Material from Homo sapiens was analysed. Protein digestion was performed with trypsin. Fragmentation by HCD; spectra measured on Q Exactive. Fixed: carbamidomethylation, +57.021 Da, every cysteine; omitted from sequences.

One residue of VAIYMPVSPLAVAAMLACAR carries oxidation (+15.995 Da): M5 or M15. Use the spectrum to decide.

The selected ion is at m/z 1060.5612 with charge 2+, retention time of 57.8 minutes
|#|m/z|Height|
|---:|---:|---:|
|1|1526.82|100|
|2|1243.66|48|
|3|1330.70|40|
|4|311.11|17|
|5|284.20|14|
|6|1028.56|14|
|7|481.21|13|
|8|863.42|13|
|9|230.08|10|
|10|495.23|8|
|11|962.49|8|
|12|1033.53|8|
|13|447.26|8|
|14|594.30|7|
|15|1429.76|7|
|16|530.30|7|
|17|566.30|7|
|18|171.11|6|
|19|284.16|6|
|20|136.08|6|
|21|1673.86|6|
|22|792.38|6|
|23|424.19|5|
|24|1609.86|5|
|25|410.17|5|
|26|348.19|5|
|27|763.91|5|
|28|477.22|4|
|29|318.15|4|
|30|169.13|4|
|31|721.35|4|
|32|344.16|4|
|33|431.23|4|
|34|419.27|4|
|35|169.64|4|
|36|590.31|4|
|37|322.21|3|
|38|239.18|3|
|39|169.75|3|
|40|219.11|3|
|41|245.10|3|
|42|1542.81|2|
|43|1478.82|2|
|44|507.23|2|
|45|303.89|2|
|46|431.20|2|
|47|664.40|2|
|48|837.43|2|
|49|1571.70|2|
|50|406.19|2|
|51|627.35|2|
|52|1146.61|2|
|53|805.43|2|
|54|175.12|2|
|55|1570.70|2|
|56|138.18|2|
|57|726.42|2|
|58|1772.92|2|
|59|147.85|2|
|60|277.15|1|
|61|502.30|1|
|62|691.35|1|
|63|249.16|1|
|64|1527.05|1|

y_12 at 1243.66, y_13 at 1330.70 and y_15 at 1526.82: consistent with M5, not with M15. M5 bears the modification, and the peptide is VAIYM(ox)PVSPLAVAAMLACAR.

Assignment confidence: 99%
Peak identities: 1526.82 y_15; 1243.66 y_12; 1330.70 y_13; 311.11 YM(ox) internal; 284.20 b_3; 1028.56 precursor-64^2; 863.42 y_8; 495.23 AIYM(ox) internal; 962.49 y_9; 1033.53 y_10; 447.26 b_4; 594.30 b_5; 1429.76 y_14; 530.30 b_5-64; 566.30 a_5; 171.11 b_2; 284.16 PVS internal; 136.08 imm Y; 1673.86 y_16; 792.38 y_7; 424.19 IYM(ox) internal; 1609.86 y_16-64; 348.19 AIY internal; 763.91 y_15^2; 477.22 y_4; 721.35 y_6; 344.16 M(ox)PV internal; 419.27 a_4; 590.31 y_5; 245.10 M(ox)P internal; 507.23 YM(ox)PV internal; 431.20 M(ox)PVS internal; 837.43 y_16^2; 406.19 y_3; 627.35 b_6-64; 1146.61 y_11; 805.43 y_16-64^2; 175.12 y_1; 726.42 b_7-64; 1772.92 y_17-64; 277.15 IY internal; 691.35 b_6; 249.16 IY-28 internal